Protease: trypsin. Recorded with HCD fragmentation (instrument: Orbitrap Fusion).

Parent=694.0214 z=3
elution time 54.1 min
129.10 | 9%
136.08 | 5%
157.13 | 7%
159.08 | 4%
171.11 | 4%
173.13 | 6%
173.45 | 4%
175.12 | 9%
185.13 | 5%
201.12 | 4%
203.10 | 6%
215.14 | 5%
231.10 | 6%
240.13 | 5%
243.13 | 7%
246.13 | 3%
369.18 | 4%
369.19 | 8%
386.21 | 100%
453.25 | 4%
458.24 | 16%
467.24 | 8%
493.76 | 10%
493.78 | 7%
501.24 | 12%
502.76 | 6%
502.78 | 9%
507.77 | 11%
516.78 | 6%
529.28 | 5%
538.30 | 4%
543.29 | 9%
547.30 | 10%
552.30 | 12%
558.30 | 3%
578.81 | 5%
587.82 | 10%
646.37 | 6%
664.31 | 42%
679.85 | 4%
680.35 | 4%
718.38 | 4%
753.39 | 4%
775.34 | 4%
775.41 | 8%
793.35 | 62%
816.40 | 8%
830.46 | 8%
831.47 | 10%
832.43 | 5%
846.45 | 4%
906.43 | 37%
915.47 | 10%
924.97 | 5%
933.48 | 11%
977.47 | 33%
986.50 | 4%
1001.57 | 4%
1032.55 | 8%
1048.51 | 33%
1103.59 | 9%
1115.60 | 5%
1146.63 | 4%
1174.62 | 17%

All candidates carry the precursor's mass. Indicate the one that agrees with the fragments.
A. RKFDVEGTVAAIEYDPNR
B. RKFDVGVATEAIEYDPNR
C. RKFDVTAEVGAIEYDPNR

RKFDVEGTVAAIEYDPNR, choice A. Matched ions (b and y): 20 for A, 13 for B and 13 for C.

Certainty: 99%
Labelled peaks: imm Y 136.08, int AI-CO 157.13, int GT 159.08, int VA 171.11, int TV-CO 173.13, y1 175.12, int AI 185.13, int TV 201.12, int IE-CO 215.14, int IE 243.13, y3-NH3 369.19, y3 386.21, b8-H2O++ 458.24, b8++ 467.24, y4 501.24, b9-H2O++ 507.77, b9++ 516.78, b10-H2O++ 543.29, b4 547.30, b10++ 552.30, b11-H2O++ 578.81, b11++ 587.82, b5 646.37, y5 664.31, y6-H2O 775.34, b6 775.41, y6 793.35, b7 832.43, y7 906.43, b8-H2O 915.47, b8 933.48, y8 977.47, b9 1032.55, y9 1048.51, b10 1103.59, a11 1146.63, b11 1174.62